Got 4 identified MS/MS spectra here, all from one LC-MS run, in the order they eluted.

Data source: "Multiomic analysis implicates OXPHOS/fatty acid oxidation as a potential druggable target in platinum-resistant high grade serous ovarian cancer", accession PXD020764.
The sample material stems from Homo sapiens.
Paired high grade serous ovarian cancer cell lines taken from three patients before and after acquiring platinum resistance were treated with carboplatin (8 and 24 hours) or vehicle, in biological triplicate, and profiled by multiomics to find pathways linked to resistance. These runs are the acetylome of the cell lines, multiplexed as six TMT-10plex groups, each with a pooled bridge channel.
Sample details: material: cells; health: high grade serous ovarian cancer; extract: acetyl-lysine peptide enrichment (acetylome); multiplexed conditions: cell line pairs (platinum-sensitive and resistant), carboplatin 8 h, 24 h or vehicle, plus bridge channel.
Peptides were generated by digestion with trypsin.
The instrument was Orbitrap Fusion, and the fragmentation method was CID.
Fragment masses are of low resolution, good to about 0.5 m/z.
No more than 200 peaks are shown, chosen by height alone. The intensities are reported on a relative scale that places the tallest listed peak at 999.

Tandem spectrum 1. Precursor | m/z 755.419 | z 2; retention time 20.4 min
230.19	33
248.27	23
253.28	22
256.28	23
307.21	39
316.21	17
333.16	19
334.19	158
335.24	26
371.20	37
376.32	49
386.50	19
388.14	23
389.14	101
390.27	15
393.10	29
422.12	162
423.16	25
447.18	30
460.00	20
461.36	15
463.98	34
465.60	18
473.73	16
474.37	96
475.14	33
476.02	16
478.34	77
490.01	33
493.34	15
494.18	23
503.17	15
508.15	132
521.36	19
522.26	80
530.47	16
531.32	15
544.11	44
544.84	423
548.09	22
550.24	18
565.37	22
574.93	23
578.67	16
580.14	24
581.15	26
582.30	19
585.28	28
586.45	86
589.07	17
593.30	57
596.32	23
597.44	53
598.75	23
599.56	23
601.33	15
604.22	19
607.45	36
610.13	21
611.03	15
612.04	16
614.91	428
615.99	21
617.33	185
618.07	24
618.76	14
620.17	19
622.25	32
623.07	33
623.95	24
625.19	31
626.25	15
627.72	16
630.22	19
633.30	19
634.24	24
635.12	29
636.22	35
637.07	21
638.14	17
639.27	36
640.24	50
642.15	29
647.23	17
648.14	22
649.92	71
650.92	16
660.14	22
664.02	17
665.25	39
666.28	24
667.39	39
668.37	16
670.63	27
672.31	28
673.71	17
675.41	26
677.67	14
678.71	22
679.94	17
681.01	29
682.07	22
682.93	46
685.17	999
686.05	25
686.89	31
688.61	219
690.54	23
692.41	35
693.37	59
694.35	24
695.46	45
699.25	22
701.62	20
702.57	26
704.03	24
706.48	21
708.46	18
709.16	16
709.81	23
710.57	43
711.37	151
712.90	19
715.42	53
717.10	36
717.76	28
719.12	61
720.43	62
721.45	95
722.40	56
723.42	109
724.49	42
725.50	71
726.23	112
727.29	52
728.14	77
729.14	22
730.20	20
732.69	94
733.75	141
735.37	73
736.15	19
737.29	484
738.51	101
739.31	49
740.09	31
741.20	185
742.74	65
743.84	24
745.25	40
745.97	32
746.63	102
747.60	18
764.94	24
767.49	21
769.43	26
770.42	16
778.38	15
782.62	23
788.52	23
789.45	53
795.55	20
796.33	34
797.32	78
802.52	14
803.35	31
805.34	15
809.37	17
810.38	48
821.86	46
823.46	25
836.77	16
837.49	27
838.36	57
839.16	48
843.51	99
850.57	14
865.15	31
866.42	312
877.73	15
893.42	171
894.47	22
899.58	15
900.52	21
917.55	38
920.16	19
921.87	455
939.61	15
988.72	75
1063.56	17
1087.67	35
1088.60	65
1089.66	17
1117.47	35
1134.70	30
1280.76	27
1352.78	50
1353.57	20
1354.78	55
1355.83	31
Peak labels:
y(1) 376.32
y(3) 617.33
y(4) 732.69
y(5) 789.45
y(6) 917.55
b(2) 522.26
b(3) 593.30
b(4) 721.45
b(6) 893.42
b(8) 1134.70
a(3) 565.37
p-H2O++ 746.63
b(4) 13C 722.40
b(6) 13C 894.47
Call: (tmt)-YEAQGDK(ac)AK(tmt) (good)
Bond coverage: 6 of 8 | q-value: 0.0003 | Protein match: Vacuolar protein sorting-associated protein 4B (VPS4B, O75351)

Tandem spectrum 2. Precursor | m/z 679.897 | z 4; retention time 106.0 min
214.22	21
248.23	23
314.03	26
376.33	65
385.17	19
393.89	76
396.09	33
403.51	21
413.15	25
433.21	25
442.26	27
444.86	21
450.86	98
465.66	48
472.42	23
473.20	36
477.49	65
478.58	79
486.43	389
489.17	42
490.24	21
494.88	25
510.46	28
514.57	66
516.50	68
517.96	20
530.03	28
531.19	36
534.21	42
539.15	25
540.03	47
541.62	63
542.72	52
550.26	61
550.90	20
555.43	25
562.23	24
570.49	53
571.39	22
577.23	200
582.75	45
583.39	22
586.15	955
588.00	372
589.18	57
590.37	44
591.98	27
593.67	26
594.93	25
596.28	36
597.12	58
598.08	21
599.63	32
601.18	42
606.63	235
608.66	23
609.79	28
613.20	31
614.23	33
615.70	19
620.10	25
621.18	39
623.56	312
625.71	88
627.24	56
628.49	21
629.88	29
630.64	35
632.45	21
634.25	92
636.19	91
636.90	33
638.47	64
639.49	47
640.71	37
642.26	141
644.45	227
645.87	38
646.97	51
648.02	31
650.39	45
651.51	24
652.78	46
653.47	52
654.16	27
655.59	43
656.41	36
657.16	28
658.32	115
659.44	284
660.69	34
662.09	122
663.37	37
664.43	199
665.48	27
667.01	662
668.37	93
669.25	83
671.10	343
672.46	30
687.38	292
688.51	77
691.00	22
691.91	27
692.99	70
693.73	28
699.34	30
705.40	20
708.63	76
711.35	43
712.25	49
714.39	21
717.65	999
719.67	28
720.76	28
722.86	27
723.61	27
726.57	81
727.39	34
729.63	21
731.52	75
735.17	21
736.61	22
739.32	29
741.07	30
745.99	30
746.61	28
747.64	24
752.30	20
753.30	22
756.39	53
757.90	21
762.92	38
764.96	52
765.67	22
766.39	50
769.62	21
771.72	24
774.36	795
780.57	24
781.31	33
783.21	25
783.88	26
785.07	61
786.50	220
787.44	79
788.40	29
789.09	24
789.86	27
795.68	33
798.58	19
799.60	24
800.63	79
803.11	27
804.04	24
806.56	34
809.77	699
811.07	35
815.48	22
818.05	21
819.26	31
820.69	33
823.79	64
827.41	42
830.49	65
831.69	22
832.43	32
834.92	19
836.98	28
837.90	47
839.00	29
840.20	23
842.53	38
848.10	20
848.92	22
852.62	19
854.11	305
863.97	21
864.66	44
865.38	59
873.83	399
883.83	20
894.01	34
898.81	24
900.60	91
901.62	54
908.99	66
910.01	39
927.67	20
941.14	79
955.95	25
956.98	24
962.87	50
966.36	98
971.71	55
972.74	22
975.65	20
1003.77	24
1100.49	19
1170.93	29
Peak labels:
y(1) 376.33
y(8)++ 586.15
y(9)++ 642.26
b(10)++ 717.65
b(14)+++ 644.45
b(4)-NH3 658.32
b(9)-H2O++ 623.56
b(5) or b(11)++ 774.36
Call: (tmt)-FGQIVNM(ox)LDK(ac)LIRNPNSLK(tmt) (good)
Bond coverage: 4 of 18 | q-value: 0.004 | Protein match: Ephrin type-A receptor 4 (EPHA4, P54764)

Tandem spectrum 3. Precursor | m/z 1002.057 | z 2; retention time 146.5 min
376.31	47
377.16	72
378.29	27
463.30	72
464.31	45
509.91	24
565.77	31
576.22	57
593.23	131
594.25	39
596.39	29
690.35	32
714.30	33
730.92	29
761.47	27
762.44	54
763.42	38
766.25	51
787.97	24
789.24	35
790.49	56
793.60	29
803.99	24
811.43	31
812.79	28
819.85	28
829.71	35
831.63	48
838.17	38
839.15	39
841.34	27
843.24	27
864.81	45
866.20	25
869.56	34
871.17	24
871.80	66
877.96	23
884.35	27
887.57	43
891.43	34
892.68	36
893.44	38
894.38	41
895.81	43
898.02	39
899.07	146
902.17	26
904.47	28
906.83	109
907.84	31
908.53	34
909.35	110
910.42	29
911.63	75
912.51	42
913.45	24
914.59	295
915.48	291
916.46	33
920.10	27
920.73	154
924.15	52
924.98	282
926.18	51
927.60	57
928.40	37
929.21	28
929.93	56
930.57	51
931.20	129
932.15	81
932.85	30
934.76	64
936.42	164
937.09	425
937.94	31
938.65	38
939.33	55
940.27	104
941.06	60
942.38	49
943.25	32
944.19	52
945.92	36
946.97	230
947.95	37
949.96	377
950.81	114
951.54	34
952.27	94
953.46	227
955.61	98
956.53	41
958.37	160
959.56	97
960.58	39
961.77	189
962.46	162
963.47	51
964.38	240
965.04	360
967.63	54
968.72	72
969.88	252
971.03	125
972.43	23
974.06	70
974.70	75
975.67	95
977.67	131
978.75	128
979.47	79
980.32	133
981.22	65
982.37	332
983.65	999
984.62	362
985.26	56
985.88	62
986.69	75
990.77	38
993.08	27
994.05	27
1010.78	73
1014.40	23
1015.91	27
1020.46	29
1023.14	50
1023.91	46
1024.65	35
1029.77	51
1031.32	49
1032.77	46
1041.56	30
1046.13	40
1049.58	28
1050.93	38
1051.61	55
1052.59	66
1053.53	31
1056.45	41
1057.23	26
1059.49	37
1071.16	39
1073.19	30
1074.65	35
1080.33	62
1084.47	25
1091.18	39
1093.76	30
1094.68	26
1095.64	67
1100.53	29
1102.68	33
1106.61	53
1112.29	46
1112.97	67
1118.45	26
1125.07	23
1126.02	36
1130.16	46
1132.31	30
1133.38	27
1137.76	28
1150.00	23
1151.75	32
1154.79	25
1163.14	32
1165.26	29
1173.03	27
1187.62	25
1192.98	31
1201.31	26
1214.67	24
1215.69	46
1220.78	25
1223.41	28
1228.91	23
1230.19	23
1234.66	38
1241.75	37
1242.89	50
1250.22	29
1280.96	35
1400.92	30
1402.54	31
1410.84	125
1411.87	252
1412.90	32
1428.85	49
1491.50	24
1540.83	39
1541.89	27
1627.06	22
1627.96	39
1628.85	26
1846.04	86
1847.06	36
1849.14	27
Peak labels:
y(1) 376.31
y(2) 463.30
y(4) 762.44
y(5) 909.35
y(6) 980.32
y(7) 1051.61
y(8) 1214.67
y(10) 1410.84
b(1) 377.16
b(3) 593.23
b(4) 690.35
b(6) 952.27
b(9) 1241.75
b(11) 1540.83
b(12) 1627.96
y(6)-H2O 962.46
b(3) 13C 594.25
y(5) 13C 910.42
y(6) 13C 981.22
b(11) 13C 1541.89
b(12) 13C 1628.85
Call: (tmt)-FSEPVYAAFWLSK(tmt) (good)
Bond coverage: 10 of 12 | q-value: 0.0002

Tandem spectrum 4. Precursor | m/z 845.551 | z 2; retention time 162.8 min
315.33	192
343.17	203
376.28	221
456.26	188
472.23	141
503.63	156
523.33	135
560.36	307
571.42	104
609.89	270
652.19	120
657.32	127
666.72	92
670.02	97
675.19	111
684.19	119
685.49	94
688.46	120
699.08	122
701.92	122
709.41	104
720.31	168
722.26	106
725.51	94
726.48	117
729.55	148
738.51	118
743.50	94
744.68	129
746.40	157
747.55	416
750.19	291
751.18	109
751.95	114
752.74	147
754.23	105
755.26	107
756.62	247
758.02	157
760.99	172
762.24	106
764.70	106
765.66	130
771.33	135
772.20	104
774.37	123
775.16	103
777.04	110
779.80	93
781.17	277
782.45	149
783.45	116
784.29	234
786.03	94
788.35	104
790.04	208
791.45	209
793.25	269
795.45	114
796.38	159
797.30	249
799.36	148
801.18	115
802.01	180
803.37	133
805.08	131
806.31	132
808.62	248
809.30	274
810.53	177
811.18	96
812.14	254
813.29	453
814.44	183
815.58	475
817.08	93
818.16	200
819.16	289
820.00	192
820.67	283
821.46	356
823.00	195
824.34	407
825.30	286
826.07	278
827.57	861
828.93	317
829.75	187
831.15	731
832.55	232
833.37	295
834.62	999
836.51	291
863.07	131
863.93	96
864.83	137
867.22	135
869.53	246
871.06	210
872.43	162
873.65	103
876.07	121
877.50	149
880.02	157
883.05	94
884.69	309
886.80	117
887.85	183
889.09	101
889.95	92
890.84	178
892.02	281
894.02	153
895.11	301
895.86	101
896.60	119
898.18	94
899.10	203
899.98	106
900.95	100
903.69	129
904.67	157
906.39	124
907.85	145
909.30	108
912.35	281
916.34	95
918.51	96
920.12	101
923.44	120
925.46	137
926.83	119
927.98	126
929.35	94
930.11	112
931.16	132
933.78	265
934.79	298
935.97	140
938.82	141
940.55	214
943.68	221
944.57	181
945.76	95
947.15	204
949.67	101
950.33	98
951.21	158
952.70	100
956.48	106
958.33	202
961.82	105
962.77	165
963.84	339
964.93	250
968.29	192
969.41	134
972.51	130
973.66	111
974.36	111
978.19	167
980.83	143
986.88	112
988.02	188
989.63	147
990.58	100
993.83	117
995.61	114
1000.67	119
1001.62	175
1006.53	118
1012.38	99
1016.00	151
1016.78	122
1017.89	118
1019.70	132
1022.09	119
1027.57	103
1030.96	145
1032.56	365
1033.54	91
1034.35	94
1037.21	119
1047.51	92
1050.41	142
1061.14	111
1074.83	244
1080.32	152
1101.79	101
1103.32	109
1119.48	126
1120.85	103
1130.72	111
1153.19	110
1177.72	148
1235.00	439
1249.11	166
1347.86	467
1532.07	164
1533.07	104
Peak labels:
y(5) 571.42
y(7) 821.46
y(8) 934.79
y(10) 1120.85
y(11) 1177.72
y(12) 1235.00
y(13) 1347.86
b(6) 756.62
b(7) 869.53
b(6)-H2O 738.51
b(9)-H2O 1101.79
a(1) 315.33
y(8) 13C 935.97
Call: (tmt)-ILGGSVLHLVLALR (good)
Bond coverage: 7 of 13 | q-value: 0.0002 | Protein match: Ubiquitin-like protein NEDD8 (NEDD8, Q15843)